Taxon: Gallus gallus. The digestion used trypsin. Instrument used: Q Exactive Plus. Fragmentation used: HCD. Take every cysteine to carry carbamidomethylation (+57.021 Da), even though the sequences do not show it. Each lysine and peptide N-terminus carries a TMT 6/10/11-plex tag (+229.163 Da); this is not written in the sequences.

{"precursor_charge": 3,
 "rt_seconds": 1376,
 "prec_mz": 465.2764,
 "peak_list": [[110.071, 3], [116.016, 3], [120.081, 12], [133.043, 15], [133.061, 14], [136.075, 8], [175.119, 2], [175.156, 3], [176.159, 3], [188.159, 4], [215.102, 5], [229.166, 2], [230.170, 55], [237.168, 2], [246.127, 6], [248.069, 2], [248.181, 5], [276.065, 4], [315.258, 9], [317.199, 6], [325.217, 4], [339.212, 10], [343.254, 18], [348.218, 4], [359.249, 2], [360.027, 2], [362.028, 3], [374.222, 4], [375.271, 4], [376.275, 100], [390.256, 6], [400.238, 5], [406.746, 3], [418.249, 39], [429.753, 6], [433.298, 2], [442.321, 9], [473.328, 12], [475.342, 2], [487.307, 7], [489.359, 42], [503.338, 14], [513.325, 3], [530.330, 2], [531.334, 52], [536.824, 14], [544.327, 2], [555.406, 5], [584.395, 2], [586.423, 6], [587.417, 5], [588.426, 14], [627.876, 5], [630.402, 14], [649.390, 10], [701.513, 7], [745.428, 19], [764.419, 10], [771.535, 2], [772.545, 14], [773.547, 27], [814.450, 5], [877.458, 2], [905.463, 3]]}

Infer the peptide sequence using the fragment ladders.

The precursor, m/z 465.2764 with charge state 3+, has neutral mass 1392.807 Da.

y series read C-terminus first; origin at water plus a proton (19.018):
y1 376.275: +357.257 = K(+229.16)
y2 489.359: +113.084 = L/I
y3 649.390: +160.031 = C(+57.02)
y4 764.419: +115.029 = D
The gap from the last y ion to the whole peptide (MH+) is 629.40, which corresponds to a gap, not read here

Stepping through the b ions from the N-terminus, beginning from a proton (1.007):
b1 317.199: +316.192 = S with the terminal +229.16
b2 418.249: +101.050 = T
b3 531.334: +113.085 = L/I
b4 630.402: +99.068 = V
b5 745.428: +115.026 = D
b6 905.463: +160.035 = C(+57.02)
The gap from the last b ion to the whole peptide (MH+, less water) is 470.34, which corresponds to possibly K(+229.16) + L/I (order not shown)

The peptide matched here is STIVDCLK; its mass is calculated as 1392.805 Da. These steps cannot tell L from I.

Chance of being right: 0.99
Peak identities: 133.04 (imm. C(cam)) | 215.10 (int VD) | 230.17 (tag ion) | 248.07 (int DC-CO) | 276.07 (int DC) | 317.20 (b1) | 359.25 (y1-NH3) | 376.28 (y1) | 390.26 (a2) | 400.24 (b2-H2O) | 418.25 (b2) | 489.36 (y2) | 503.34 (a3) | 513.33 (b3-H2O) | 531.33 (b3) | 630.40 (b4) | 649.39 (y3) | 745.43 (b5) | 764.42 (y4) | 905.46 (b6)